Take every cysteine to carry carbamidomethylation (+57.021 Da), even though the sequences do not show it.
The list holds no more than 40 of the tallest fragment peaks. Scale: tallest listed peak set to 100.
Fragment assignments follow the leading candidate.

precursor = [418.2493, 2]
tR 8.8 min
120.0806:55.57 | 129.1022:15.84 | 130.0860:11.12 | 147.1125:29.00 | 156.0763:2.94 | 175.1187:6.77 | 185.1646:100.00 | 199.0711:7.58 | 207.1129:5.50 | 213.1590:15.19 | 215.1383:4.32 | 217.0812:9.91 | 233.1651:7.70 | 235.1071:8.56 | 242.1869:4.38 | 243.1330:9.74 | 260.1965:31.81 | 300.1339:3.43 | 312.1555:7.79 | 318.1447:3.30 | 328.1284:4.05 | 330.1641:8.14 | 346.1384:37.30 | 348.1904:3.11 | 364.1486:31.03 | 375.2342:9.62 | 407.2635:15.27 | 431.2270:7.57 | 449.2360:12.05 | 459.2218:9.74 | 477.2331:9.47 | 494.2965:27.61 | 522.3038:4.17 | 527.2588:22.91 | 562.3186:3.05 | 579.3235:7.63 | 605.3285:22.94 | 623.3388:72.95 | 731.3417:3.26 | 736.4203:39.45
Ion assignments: 147.1125 (y1 +K), 260.1965 (y2 +I), 407.2635 (y3 +F), 494.2965 (y4 +S), 623.3388 (y5 +E), 736.4203 (y6 +I), 213.1590 (b2 +VI), 129.1022 (y1-H2O), 130.0860 (y1-NH3), 242.1869 (y2-H2O), 605.3285 (y5-H2O), 185.1646 (a2), 199.0711 (ES-H2O internal), 207.1129 (SF-CO internal), 215.1383 (IE-CO internal), 217.0812 (ES internal), 235.1071 (SF internal), 243.1330 (IE internal), 312.1555 (IES-H2O internal), 330.1641 (IES internal), 346.1384 (ESF-H2O internal), 348.1904 (SFI internal), 364.1486 (ESF internal), 477.2331 (IESF internal), 120.0806 (F immonium)
Candidate peptides:
1) VIESFIK - 99%
Modified residues: none
Chemical formula: C40H66N8O11
Theoretical neutral mass: 834.4851 Da
Precursor mass error: -1.3 ppm
Backbone bonds with an ion: 6 of 6
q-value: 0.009
Observed mass: 834.484 Da
Residues the ladder does not order: none

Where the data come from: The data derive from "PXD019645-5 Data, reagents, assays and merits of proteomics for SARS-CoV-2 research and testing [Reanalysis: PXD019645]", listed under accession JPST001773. Cell lysate digested and fractionated offline (about 48 fractions); fractions analysed by LC-MS/MS on an Orbitrap Fusion Lumos, processed with MaxQuant. Proteins were subjected to digestion with trypsin. The data come from Orbitrap Fusion Lumos.